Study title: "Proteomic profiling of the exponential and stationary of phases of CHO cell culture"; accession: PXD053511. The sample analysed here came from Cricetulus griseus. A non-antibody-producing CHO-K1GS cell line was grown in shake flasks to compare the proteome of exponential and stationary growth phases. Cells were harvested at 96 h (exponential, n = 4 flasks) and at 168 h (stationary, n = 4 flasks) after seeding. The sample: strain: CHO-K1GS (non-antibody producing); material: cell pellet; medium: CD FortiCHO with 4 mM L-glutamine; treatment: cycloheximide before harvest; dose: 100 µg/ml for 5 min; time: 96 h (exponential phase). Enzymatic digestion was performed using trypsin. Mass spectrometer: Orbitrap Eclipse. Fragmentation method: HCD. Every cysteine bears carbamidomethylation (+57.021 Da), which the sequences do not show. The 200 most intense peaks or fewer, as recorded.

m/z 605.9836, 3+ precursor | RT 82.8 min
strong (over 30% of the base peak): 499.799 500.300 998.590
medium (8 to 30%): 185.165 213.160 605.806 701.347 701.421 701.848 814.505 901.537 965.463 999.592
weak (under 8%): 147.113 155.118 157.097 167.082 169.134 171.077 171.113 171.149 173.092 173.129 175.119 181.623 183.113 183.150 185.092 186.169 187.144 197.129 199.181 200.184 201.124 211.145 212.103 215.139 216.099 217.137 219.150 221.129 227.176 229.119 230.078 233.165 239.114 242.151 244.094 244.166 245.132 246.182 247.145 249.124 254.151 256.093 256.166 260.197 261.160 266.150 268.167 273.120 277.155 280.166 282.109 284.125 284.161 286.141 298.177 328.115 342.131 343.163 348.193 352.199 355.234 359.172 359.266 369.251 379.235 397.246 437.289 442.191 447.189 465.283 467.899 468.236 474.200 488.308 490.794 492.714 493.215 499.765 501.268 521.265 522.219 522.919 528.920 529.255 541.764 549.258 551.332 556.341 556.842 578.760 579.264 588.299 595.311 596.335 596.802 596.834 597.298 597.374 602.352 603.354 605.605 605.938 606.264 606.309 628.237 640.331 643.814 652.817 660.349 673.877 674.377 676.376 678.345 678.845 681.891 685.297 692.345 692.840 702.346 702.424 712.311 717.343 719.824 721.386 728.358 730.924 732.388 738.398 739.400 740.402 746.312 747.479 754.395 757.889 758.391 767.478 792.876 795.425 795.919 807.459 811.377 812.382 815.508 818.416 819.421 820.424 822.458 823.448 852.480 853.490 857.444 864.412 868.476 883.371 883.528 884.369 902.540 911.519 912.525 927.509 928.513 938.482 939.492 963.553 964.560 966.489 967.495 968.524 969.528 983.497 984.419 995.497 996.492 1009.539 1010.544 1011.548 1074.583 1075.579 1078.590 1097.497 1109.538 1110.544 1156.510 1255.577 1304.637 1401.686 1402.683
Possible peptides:
1) LSTLPS[+27.9949]DFCGLTHLVK, probability 0.40
Observed mass: 1814.929 Da
Explained peaks:
147.11,y1
173.13,a2
183.11,b2-H2O
201.12,b2
246.18,y2
284.16,b3-H2O
359.27,y3
397.25,b4-H2O
595.31,y10(2+)
597.37,y5
643.81,y11-H2O(2+)
652.82,y11(2+)
692.35,y12-H2O(2+)
701.35,y12(2+)
701.85,y12(2+) iso1
702.35,y12(2+) iso2
757.89,y13(2+)
758.39,y13(2+) iso1
767.48,y7
927.51,y8
928.51,y8 iso1
1074.58,y9
1075.58,y9 iso1
1304.64,y11
1401.69,y12
1402.68,y12 iso1